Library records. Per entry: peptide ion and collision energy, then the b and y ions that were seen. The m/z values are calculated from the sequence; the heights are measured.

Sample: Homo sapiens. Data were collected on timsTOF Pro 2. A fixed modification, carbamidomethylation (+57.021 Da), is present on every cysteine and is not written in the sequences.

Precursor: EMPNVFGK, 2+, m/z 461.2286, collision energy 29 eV
147.113 : 577 y1+
204.134 : 429 y2+
261.090 : 154 b2+
351.203 : 570 y3+
358.143 : 248 b3+
450.271 : 436 y4+
564.314 : 999 y5+
661.367 : 758 y6+

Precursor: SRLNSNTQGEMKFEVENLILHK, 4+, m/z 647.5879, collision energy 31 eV
284.172 : 290 y2+
357.224 : 290 b3+
387.199 : 999 b7++
397.256 : 290 y3+
471.267 : 230 b4+
479.739 : 380 b9++
483.293 : 110 y8++
510.340 : 110 y4+
558.299 : 230 b5+
623.424 : 659 y5+
672.342 : 729 b6+
685.396 : 290 y11++
737.467 : 619 y6+
747.362 : 220 b13++
773.390 : 549 b7+
811.883 : 240 b14++
843.948 : 869 y14++
866.509 : 539 y7+
907.977 : 250 y15++
958.470 : 260 b9+
958.501 : 390 y16++
965.578 : 100 y8+
982.960 : 250 b17++
1087.513 : 529 b10+
1094.620 : 240 y9+
1241.689 : 100 y10+
1346.648 : 220 b12+

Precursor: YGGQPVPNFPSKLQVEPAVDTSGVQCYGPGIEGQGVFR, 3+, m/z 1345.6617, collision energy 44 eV
406.172 : 999 b4+
478.277 : 306 y4+
602.293 : 306 b6+
663.357 : 611 y6+
813.389 : 681 b8+
1005.028 : 118 b19++
1116.580 : 764 y11+
1147.547 : 376 y22++
1212.068 : 517 y23++
1234.626 : 623 b24++
1272.637 : 400 b12+
1488.714 : 740 b28++
1668.819 : 400 y31++
1686.814 : 341 b32++

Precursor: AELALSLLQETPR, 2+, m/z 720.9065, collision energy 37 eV
314.171 : 500 b3+
373.219 : 529 y3+
385.208 : 309 b4+
498.292 : 338 b5+
502.262 : 147 y4+
585.324 : 154 b6+
630.321 : 999 y5+
743.405 : 397 y6+
856.489 : 169 y7+
939.551 : 367 b9+
943.521 : 463 y8+
1056.605 : 264 y9+
1127.642 : 441 y10+
1240.726 : 95 y11+

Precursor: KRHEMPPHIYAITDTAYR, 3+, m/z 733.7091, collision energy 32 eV
285.203 : 316 b2+
390.203 : 200 b6++
438.729 : 258 b7++
507.259 : 999 b8++
510.267 : 791 y4+
551.305 : 83 b4+
563.801 : 841 b9++
625.294 : 441 y5+
645.332 : 316 b10++
680.851 : 724 b11++
682.345 : 425 b5+
710.865 : 366 y12++
726.342 : 533 y6+
737.393 : 350 b12++
759.391 : 333 y13++
779.398 : 92 b6+
839.426 : 391 y7+
845.430 : 375 b14++
889.433 : 92 y15++
910.463 : 391 y8+
1013.510 : 216 b8+
1073.526 : 749 y9+
1186.610 : 408 y10+
1420.722 : 441 y12+

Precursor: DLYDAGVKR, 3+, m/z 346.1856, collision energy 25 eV
230.156 : 731 y4++
265.674 : 253 y5++
303.214 : 152 y2+
402.282 : 369 y3+
404.719 : 348 y7++
459.304 : 695 y4+
530.341 : 999 y5+
645.368 : 775 y6+
808.431 : 101 y7+

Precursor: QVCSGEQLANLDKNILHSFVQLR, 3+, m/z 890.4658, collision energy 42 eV
228.134 : 360 b2+
443.748 : 999 y7++
475.197 : 244 b4+
515.330 : 581 y4+
532.218 : 116 b5+
661.261 : 534 b6+
662.398 : 267 y5+
677.901 : 651 y11++
735.415 : 581 y12++
749.430 : 128 y6+
848.978 : 441 y14++
884.497 : 279 y15++
886.489 : 116 y7+
892.454 : 267 b16++
941.039 : 163 y16++
999.573 : 859 y8+
1005.068 : 593 y17++
1069.589 : 825 y18++
1098.100 : 290 y19++
1112.657 : 546 y9+
1141.616 : 709 y20++
1200.568 : 279 b11+
1221.632 : 534 y21++
1271.166 : 128 y22++
1354.795 : 581 y11+
1582.906 : 279 y13+